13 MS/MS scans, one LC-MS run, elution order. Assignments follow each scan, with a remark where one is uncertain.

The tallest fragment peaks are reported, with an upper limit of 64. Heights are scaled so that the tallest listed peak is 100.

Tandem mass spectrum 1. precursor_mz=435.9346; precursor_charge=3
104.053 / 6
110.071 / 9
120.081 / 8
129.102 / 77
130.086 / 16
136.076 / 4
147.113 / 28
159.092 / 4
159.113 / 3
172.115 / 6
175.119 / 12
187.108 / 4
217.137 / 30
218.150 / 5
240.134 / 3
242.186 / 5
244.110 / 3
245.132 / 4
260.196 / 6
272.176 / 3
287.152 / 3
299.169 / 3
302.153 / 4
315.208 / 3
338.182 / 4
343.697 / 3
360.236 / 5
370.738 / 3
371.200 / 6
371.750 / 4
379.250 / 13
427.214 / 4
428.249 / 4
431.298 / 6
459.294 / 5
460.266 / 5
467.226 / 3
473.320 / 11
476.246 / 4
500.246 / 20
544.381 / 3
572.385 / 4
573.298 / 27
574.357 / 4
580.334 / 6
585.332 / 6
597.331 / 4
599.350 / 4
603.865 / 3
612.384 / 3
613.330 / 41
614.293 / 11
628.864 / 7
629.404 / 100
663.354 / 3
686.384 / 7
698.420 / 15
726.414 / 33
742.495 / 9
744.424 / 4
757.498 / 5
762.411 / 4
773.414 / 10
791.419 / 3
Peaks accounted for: 147.113: y1 +K; 431.298: y4 +GKV; 544.381: y5 +L; 603.865: y10^2; 599.350: b5; 762.411: b6 +Y; 129.102: y1-H2O; 130.086: y1-NH3; 460.266: y8-H2O^2; 136.076: Imm-Y
First choice: VLRETYLGKVK
Confidence: 0.90
Alternatives: n/a
Molecular formula: C60H104N16O16 | Precursor mass error: +0.3 ppm | Order not fixed by the main ion series: L2-T5, G8-V10

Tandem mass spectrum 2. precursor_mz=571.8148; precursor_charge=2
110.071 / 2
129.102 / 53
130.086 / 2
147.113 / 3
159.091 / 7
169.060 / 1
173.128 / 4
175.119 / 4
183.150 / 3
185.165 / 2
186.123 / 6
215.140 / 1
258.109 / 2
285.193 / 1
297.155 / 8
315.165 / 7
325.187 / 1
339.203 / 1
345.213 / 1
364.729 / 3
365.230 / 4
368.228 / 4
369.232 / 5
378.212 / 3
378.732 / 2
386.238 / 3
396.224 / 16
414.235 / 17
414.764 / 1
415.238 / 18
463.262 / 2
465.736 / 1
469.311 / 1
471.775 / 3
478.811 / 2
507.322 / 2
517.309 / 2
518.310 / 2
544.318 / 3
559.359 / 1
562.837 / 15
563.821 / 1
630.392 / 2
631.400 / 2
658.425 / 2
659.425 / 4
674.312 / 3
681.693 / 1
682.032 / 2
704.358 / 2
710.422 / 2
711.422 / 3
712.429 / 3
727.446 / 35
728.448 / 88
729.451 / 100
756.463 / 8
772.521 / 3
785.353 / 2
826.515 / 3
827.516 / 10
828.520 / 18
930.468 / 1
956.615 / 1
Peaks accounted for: none made
First choice: unidentified
A peptide near this m/z would explain some peaks: EGKVPLQTLR [z=2] - 175.119: y1; 315.165: b3; 414.235: b4; 517.309: y4; 630.392: y5; 727.446: y6; 826.515: y7

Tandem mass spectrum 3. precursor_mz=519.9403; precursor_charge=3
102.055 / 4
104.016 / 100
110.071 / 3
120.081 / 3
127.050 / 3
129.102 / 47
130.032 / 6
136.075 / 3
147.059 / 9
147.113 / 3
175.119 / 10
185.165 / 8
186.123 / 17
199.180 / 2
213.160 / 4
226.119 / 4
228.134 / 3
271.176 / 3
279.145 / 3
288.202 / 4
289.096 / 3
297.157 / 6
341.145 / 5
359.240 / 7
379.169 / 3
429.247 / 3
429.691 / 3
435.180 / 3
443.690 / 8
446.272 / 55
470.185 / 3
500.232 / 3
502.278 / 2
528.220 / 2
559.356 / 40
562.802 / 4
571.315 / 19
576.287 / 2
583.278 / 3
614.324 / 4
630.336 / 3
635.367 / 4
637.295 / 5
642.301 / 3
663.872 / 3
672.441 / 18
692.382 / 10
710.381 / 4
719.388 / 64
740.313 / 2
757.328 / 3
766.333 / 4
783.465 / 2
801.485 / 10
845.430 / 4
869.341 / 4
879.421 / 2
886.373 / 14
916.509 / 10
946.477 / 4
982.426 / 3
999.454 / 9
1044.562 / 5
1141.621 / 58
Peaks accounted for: none made
First choice: no reliable match

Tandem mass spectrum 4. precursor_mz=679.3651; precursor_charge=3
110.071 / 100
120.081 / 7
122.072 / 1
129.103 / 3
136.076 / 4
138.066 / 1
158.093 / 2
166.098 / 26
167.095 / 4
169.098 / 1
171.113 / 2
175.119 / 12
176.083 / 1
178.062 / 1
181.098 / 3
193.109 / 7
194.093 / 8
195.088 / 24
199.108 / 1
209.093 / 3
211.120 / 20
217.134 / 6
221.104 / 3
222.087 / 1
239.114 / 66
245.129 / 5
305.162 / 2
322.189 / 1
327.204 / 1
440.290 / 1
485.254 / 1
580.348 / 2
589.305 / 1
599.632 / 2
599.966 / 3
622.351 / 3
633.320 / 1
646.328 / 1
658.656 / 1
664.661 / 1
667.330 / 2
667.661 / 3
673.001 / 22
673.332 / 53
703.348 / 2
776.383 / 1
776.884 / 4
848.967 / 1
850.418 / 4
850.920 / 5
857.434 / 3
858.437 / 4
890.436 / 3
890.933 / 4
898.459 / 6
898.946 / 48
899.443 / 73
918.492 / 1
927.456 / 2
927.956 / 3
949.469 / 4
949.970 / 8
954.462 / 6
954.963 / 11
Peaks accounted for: none made
First choice: unidentified

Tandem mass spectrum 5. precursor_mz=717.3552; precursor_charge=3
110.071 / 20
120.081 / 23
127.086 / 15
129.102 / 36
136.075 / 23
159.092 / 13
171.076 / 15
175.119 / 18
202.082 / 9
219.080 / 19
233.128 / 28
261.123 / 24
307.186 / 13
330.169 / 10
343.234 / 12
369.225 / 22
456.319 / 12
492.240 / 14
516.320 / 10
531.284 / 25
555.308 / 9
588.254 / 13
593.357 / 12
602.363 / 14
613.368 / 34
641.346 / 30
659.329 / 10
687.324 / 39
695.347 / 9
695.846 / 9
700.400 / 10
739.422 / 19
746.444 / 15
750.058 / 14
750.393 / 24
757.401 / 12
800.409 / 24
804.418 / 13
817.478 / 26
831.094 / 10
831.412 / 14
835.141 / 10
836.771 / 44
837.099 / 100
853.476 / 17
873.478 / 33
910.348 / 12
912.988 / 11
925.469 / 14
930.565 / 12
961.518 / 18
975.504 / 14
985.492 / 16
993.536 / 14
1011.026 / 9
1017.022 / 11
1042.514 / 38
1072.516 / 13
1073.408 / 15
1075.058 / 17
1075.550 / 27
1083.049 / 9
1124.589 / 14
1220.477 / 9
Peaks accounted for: 746.444: y7; 817.478: y8 +A; 930.565: y9 +L; 910.348: b8; 1073.408: b9 +Y; 1220.477: b10 +F; 129.102: y1-H2O; 110.071: Imm-H; 120.081: Imm-F; 136.075: Imm-Y
First choice: EHEQEAEGYFLAALESAKK
Confidence: 0.60
Alternatives: n/a
Probably co-isolated: KITIPDPNNIGPMTTWPPR [z=3] - 175.119: y1; 343.234: b3; 369.225: y3; 456.319: b4; 757.401: y6; 985.492: y8; 993.536: b9; 1042.514: y9

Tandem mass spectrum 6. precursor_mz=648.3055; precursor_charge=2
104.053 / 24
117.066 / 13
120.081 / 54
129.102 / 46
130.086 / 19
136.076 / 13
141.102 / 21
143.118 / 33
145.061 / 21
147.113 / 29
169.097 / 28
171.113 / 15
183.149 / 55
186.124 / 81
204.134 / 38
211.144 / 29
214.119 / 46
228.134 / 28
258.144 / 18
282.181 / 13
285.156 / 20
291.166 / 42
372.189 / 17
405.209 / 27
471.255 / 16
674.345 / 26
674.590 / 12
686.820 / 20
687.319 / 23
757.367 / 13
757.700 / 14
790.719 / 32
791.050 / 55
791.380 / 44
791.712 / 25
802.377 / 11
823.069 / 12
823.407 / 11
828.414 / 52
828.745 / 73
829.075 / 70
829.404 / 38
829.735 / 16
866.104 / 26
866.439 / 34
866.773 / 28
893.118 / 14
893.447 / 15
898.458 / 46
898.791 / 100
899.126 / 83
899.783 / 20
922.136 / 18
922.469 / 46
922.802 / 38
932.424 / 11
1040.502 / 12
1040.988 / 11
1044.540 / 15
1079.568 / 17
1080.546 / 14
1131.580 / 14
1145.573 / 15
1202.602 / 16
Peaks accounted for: none made
First choice: not identified
A peptide near this m/z would explain some peaks: SGLNVAPIITHRLPYTEFREGFEAMNSGK [z=5] - 145.061: b2; 147.113: y1; 204.134: y2; 258.144: b3; 291.166: y3; 372.189: b4; 405.209: y4; 471.255: b5

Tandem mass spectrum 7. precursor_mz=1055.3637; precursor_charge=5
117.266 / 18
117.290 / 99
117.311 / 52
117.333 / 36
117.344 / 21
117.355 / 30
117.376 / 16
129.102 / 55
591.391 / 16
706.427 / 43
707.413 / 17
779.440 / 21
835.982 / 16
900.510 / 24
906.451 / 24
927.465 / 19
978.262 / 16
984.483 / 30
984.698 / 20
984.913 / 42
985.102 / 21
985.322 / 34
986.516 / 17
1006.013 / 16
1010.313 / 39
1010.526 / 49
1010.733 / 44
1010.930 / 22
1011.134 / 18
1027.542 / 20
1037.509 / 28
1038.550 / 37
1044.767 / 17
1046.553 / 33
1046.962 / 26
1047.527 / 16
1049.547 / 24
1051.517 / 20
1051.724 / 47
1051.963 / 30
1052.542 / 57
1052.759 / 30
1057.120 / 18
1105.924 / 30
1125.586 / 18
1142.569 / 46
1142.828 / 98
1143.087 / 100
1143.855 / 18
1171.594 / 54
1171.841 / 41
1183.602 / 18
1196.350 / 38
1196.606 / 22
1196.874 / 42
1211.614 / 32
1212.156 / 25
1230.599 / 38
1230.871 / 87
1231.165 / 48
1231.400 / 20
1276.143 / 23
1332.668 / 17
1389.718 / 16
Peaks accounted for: none made
First choice: unknown

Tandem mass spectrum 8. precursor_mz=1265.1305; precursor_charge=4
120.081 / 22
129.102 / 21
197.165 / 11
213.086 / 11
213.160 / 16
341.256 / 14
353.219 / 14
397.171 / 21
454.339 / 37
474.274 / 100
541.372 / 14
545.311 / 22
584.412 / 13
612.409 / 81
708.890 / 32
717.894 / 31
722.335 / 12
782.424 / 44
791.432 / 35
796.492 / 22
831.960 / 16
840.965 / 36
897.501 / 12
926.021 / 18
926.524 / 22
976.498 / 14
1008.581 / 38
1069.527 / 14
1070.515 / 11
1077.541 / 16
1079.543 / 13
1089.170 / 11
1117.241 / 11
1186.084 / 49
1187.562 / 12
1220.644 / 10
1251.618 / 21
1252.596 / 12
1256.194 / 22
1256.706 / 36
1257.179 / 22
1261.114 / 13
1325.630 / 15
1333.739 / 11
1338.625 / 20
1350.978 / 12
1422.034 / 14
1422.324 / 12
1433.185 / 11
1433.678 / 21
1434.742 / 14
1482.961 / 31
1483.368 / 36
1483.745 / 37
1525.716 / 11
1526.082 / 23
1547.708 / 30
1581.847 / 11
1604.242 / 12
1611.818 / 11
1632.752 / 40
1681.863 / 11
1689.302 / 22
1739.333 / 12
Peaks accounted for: none made
First choice: no peptide assigned

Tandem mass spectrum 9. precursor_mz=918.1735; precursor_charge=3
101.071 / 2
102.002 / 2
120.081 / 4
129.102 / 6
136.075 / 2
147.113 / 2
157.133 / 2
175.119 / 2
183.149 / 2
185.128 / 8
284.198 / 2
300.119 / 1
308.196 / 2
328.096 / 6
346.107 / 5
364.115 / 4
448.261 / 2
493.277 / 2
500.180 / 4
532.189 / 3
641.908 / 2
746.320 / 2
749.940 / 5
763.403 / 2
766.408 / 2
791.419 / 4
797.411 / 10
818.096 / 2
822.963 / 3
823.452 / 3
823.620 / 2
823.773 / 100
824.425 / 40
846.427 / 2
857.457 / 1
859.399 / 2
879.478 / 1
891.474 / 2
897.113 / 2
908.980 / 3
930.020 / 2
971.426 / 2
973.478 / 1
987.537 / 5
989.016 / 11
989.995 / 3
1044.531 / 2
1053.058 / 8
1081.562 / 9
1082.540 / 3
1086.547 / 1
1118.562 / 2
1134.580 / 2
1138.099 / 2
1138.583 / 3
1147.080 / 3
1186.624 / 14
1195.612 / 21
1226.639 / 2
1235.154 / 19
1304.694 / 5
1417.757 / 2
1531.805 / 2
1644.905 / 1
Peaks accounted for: 175.119: y1 +R; 641.908: y12^2; 749.940: y14^2 +SE; 989.016: y18^2; 1053.058: y19^2 +Q; 1081.562: y20^2 +G; 1138.099: y21^2 +I; 1186.624: y22^2 +P; 1235.154: y23^2 +P; 823.773: y23^3; 185.128: b2 +LA; 284.198: b3 +V; 1044.531: y19-NH3^2; 1226.639: y23-NH3^2; 157.133: a2; 308.196: int. PPI; 493.277: int. PPIGQ; 101.071: Imm-Q; 136.075: Imm-Y
First choice: LAVPPIGQPCYDSENRLVGIVLGVSR
Confidence: 0.90
Alternatives: n/a
Molecular formula: C122H202N34O36S | Precursor mass error: +8.9 ppm | Order not fixed by the main ion series: L1-A2, P9-D12, S13-E14, N15-S25
Probably co-isolated: ESM[Oxidation]PGMMDTILNLGLNEKSVEAMVK [z=3] - 147.113: y1; 364.115: b3; 448.261: y4; 763.403: y7; 1134.580: y10; 1304.694: y12; 1644.905: y15

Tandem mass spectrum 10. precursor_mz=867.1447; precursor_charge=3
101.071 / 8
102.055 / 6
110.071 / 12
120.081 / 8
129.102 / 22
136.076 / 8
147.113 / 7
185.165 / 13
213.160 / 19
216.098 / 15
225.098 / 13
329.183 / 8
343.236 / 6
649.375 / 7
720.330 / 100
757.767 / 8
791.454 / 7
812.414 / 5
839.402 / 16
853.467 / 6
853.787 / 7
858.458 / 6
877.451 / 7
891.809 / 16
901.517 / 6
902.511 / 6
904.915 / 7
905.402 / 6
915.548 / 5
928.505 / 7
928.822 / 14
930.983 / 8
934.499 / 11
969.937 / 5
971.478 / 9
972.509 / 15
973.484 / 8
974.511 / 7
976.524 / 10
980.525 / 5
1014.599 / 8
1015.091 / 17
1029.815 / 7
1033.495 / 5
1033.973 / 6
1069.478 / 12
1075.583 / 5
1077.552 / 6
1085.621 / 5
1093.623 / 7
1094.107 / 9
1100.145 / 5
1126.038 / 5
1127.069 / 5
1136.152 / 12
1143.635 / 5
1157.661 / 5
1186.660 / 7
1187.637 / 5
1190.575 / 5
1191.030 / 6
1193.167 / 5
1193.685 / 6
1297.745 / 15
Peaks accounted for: none made
First choice: none found

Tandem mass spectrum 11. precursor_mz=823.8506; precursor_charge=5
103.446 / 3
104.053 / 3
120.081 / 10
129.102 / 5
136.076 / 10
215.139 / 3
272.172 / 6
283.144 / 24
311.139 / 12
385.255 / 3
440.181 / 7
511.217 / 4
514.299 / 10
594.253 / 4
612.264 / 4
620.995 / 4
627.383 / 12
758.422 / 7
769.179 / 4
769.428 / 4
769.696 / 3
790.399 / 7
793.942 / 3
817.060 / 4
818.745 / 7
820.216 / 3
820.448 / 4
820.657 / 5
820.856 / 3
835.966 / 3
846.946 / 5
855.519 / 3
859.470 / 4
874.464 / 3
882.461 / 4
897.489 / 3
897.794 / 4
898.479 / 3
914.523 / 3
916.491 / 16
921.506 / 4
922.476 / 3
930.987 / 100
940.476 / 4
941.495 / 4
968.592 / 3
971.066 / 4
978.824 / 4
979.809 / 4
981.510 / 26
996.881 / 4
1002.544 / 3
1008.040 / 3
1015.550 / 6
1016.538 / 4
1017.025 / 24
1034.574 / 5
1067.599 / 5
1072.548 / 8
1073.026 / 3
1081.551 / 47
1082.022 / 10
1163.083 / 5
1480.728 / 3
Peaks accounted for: none made
First choice: no peptide assigned

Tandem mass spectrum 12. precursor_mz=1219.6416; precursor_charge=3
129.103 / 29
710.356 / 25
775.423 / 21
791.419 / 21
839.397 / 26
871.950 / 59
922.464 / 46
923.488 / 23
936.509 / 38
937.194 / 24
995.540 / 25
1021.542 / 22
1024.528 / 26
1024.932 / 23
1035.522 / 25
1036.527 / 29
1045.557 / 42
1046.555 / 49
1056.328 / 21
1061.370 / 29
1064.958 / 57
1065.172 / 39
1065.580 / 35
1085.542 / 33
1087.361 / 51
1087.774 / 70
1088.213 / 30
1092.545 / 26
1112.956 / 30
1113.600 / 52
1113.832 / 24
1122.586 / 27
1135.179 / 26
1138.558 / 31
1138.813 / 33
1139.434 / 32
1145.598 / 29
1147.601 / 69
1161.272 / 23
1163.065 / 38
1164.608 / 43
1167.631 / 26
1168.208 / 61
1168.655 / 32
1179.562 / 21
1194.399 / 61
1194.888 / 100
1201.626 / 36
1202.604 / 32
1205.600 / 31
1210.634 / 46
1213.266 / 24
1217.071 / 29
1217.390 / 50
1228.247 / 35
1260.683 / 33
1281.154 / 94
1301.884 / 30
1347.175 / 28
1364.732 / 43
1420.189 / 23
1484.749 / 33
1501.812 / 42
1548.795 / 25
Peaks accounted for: none made
First choice: none found

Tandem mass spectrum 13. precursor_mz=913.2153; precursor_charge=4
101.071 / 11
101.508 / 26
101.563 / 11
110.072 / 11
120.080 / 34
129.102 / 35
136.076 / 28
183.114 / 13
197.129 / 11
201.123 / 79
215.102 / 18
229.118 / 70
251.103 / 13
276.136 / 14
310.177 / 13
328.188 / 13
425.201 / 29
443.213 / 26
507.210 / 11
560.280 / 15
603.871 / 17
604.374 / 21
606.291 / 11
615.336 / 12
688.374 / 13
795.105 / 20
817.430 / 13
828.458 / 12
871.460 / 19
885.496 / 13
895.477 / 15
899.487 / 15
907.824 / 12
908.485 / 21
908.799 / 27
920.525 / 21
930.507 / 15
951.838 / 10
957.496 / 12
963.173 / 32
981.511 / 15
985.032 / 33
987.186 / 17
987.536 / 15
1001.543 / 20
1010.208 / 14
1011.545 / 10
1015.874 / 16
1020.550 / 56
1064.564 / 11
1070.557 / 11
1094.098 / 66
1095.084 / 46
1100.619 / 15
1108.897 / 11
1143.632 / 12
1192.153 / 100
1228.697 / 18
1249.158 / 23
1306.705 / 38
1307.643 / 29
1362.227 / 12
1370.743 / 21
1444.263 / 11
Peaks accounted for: none made
First choice: no confident match

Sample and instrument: The sample was prepared from Akkermansia muciniphila ATCC BAA-835. Sample conditions: strain: MucT (ATCC BAA-835); material: cells; medium: basal medium; treatment: vehicle control; time: 12 h. Digestion of the proteins employed trypsin. Acquisition: HCD on Orbitrap Exploris 480.